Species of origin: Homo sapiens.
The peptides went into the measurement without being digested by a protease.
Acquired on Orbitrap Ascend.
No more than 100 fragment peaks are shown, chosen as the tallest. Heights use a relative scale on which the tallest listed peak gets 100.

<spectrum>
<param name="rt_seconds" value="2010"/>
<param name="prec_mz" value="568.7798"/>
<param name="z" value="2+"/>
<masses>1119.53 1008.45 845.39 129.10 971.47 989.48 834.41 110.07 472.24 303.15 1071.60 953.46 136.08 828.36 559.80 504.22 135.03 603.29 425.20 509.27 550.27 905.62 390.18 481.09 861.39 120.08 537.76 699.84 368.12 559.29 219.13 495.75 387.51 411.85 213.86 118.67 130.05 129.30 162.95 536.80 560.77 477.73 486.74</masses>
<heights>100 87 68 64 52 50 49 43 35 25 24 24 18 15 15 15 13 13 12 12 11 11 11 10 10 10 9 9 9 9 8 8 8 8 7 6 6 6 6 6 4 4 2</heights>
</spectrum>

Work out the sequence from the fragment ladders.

The 2+ precursor ion, m/z 568.7798, has neutral mass 1135.545 Da.

From a start of water plus a proton (19.018), the y ions read from the C-terminal end:
y2 303.15: +284.13 = possibly F + H
y3 390.18: +87.03 = S
y4 504.22: +114.04 = N
y5 603.29: +99.07 = V
y7 845.39: +242.10 = possibly N + Q
y8 1008.45: +163.06 = Y
Taking the last y ion from MH+ leaves 128.10 = K

Here is the b series, read from the N-terminus and starting from a proton (1.007):
b 834.41: +833.40 = a stretch of undetermined residues
b 971.47: +137.06 = H
From the last b ion up to MH+ less water: 147.07 = F

Putting the steps together: KY<gap 242.10>VNSHF. This is not a full sequence.

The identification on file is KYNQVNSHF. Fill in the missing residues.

242.10: NQ, 242.102 by calculation
Its calculated mass is 1135.541 Da, and the precursor gives 1135.545.

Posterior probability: 0.99
Peaks accounted for: {"y2": 303.15, "y3": 390.18, "y4": 504.22, "y5": 603.29, "y7": 845.39, "y8": 1008.45, "b7": 834.41, "b8": 971.47, "y7-NH3": 828.36, "b8-H2O": 953.46, "b8-NH3²⁺": 477.73, "imm H": 110.07, "imm F": 120.08, "imm Y": 136.08}